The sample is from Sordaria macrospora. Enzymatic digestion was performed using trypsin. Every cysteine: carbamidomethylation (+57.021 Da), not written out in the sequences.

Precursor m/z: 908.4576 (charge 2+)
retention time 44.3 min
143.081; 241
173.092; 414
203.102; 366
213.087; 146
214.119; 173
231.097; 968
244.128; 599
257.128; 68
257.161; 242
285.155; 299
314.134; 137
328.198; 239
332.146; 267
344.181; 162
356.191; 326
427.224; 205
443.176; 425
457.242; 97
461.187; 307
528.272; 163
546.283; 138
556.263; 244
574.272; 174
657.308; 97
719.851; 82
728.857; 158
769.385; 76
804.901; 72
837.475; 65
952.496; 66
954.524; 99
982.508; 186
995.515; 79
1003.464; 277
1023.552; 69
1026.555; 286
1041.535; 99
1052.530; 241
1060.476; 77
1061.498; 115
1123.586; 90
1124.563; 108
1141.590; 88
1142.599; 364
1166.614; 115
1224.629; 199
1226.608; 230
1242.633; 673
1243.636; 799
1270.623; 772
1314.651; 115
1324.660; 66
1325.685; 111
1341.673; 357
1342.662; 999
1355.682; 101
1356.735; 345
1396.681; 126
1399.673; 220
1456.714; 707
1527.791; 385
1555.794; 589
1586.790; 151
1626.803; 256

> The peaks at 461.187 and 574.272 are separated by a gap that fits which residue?
The gap equals 113.085 and corresponds to leucine or isoleucine (L/I), which has a residue mass of 113.084.

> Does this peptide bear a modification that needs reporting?
No, none to report.

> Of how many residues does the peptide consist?
Peptide length = 19 residues.

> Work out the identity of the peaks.
546.283 (y7) | 1026.555 (y12) | 1141.590 (y13) | 1242.633 (y14) | 231.097 (b2) | 332.146 (b3) | 461.187 (b4) | 574.272 (b5) | 1003.464 (b9) | 1060.476 (b10) | 1270.623 (b12) | 1341.673 (b13) | 173.092 (y2-H2O) | 244.128 (y3-H2O) | 457.242 (y6-H2O) | 528.272 (y7-H2O) | 1123.586 (y13-H2O) | 1124.563 (y13-NH3) | 1224.629 (y14-H2O) | 213.087 (b2-H2O) | 314.134 (b3-H2O) | 443.176 (b4-H2O) | 556.263 (b5-H2O) | 657.308 (b6-H2O) | 1324.660 (b13-NH3) | 719.851 (b15-NH3^2) | 769.385 (b16-NH3^2) | 804.901 (b17-NH3^2) | 203.102 (a2) | 143.081 (int. AA) | 214.119 (int. GGV) | 285.155 (int. AGGV) | 344.181 (int. TEL) | 1243.636 (y14 isotope)

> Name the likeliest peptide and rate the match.
TETELTDGRGPIAGGVAAT [high]

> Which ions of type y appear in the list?
y7, y12, y13 and y14.